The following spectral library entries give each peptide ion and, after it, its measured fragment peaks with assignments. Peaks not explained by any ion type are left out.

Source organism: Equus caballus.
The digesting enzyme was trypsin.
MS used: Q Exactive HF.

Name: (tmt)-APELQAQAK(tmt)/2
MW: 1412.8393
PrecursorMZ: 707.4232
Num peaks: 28
199.107 50 int PE-CO
227.102 143 int PE
230.170 999 intact tag
273.212 463 a1
301.207 676 b1
340.186 83 int PEL
376.275 297 y1
447.312 260 y2
468.245 69 int PELQ
499.307 54 a3
527.302 207 b3
539.282 58 int PELQA
557.328 55 y8^2+
558.344 53 y3-NH3
575.371 177 y3
640.386 116 b4
646.408 305 y4
698.914 53 prec-NH3^2+
757.439 52 y5-NH3
768.444 152 b5
774.466 145 y5
839.482 83 b6
887.549 138 y6
967.540 98 b7
1016.593 39 y7
1038.576 58 b8
1096.623 35 y8-NH3
1113.646 514 y8
Confidence: very high

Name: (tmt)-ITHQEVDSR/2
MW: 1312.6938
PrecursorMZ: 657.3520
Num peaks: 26
110.072 95 Imm-H
112.087 30 Imm-R-NH3
158.092 51 y1-NH3
175.119 130 y1
230.170 350 intact tag
239.114 39 int TH
245.124 56 y2-NH3
262.151 999 y2
315.259 138 a1
343.254 126 b1
355.213 79 b4^2+
419.734 117 b5^2+
444.301 102 b2
476.246 39 y4
496.215 23 int THQE
526.782 39 b7^2+
553.365 32 a3
581.361 101 b3
648.347 33 prec-H2O^2+
709.419 60 b4
733.345 42 y6
838.461 65 b5
870.407 63 y7
937.531 26 b6
971.454 150 y8
1052.557 207 b7
Confidence: very high

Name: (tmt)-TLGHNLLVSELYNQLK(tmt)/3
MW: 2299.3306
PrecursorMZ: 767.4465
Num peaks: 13
110.072 556 Imm-H
136.076 112 Imm-Y
230.170 583 intact tag
319.694 233 b4^2+
376.275 566 y1
376.716 999 b5^2+
433.258 667 b6^2+
489.359 230 y2
489.800 218 b7^2+
501.323 98 b3
573.845 92 b9-H2O^2+
731.460 161 y4
894.523 160 y5
Confidence: very high

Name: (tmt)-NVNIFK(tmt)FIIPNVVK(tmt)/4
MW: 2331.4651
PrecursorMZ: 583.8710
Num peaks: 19
120.081 770 Imm-F
212.103 381 int PN
230.170 587 intact tag
311.171 166 int PNV
344.212 133 b1
376.275 713 y1
393.257 204 y5^2+
475.344 743 y2
505.333 113 int FK(tmt)
557.323 316 b3
574.412 213 y3
579.358 90 b6-NH3^2+
587.870 850 b6^2+
661.405 999 b7^2+
670.407 161 b4
688.453 201 y4
717.947 564 b8^2+
774.489 209 b9^2+
785.507 303 y5
Confidence: very high

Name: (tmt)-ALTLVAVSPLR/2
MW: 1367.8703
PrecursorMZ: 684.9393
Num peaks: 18
175.119 568 y1
230.170 999 intact tag
271.177 78 y2-NH3
273.212 176 a1
301.207 367 b1
368.229 223 y3-NH3
414.291 197 b2
455.262 120 y4-NH3
515.338 197 b3
628.423 280 b4
642.394 96 y6
727.491 272 b5
741.462 120 y7
798.528 350 b6
854.547 87 y8
897.597 127 b7
955.595 179 y9
1068.678 182 y10
Confidence: very high